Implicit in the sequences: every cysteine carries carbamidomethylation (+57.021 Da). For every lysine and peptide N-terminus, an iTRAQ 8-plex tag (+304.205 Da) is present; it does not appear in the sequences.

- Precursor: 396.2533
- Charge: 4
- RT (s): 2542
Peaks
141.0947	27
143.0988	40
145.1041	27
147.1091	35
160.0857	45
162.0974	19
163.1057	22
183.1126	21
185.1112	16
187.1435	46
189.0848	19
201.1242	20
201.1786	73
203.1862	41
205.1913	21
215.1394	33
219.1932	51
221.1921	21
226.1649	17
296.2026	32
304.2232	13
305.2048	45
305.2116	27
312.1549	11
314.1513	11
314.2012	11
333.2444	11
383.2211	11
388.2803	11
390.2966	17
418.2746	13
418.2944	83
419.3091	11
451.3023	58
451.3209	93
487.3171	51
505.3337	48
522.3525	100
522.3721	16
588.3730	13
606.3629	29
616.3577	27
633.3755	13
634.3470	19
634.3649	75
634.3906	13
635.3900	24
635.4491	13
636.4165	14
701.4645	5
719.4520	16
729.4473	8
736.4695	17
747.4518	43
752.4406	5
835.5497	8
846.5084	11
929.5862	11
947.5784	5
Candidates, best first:
#1 LSEIVTLAK (99%)
Mods: only the fixed ones; Error: -7.7 ppm; Matched intensity: 43%; Bond coverage: 8 of 8; Protein's organism: Mus musculus; Observed mass: 1580.984 Da; Residues whose order the peaks leave open: none
Fragment annotation: 451.3209 y1, 226.1649 y1²⁺, 522.3525 y2, 635.4491 y3, 736.4695 y4, 835.5497 y5, 418.2746 y5²⁺, 418.2944 b1, 505.3337 b2, 634.3649 b3, 747.4518 b4, 846.5084 b5, 947.5784 b6, 719.4520 y4-NH3, 487.3171 b2-H2O, 616.3577 b3-H2O, 729.4473 b4-H2O, 390.2966 a1, 606.3629 a3, 305.2116 intact tag

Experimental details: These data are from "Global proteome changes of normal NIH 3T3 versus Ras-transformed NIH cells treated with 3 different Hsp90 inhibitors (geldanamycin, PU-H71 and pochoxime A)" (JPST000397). Derived from Mus musculus. Sample conditions: material: cultured fibroblast cells; time: 24 h treatment; medium: DMEM with 10% fetal bovine serum; mixed in run: normal NIH-3T3 and Ras-transformed NIH-3T3 cells treated with vehicle (DMSO), geldanamycin, PU-H71 or pochoxime A. Peptides were generated by digestion with trypsin. These spectra were measured on TripleTOF 5600.